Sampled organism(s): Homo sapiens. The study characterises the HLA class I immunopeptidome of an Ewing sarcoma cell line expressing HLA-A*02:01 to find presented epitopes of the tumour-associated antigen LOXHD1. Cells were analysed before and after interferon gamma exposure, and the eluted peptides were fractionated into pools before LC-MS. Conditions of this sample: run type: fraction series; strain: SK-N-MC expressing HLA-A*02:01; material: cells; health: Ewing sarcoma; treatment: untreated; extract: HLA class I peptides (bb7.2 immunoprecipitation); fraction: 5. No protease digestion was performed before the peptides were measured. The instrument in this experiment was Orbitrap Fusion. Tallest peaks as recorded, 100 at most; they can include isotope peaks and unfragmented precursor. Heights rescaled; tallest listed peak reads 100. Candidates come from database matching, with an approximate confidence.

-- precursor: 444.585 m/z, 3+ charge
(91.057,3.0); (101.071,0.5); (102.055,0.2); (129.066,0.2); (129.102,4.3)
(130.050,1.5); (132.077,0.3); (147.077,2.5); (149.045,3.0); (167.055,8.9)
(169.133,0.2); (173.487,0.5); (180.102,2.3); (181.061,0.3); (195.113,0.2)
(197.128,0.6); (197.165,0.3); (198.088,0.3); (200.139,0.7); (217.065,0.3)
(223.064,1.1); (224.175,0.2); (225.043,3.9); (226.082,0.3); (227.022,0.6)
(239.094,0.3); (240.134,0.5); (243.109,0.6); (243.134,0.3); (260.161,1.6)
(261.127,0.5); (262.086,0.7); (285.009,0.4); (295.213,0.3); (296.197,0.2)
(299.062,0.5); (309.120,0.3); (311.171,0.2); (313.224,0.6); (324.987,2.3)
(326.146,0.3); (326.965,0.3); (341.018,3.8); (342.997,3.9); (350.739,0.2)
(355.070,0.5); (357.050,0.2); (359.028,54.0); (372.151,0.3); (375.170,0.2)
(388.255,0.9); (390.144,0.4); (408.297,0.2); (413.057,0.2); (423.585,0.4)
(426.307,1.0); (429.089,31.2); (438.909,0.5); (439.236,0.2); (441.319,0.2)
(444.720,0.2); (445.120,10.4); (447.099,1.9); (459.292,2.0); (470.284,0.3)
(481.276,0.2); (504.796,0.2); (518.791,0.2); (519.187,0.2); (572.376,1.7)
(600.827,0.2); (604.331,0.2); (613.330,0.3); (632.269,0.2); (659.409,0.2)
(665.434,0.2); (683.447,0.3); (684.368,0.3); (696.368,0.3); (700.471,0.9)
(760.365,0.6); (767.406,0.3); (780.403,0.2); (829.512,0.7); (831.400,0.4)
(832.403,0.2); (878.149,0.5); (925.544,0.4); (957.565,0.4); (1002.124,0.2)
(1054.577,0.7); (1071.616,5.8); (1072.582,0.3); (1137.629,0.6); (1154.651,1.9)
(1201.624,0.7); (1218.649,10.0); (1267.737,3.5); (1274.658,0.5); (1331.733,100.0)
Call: IM[Oxidation]NQEKLAKLQ
Probability correct: 90%
Formula: C57H102N16O18S; Monoisotopic mass: 1330.7279 Da; Matched intensity: 47%; Cleavages seen: 10 of 10; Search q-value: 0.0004; Protein match: Transcription factor BTF3 (BTF3, P20290); Residues the ladder does not order: none
Assigned peaks:
101.07 Q immonium
102.06 E immonium
129.07 y1-H2O
130.05 y1-NH3
147.08 y1
197.13 b2-CH4SO
243.13 y2-NH3
260.16 y2
261.13 b2
311.17 b3-CH4SO
350.74 y6++
375.17 b3
388.26 y3
438.91 precursor-NH3+++
459.29 y4
470.28 y8-H2O++
572.38 y5
600.83 y10-H2O++
632.27 b5
683.45 y6-NH3
696.37 b6-CH4SO
700.47 y6
760.37 b6
829.51 y7
957.57 y8
1054.58 b9-H2O
1071.62 y9
1072.58 b9
1154.65 y10-CH4SO
1201.62 y10-NH3
1218.65 y10
1331.73 precursor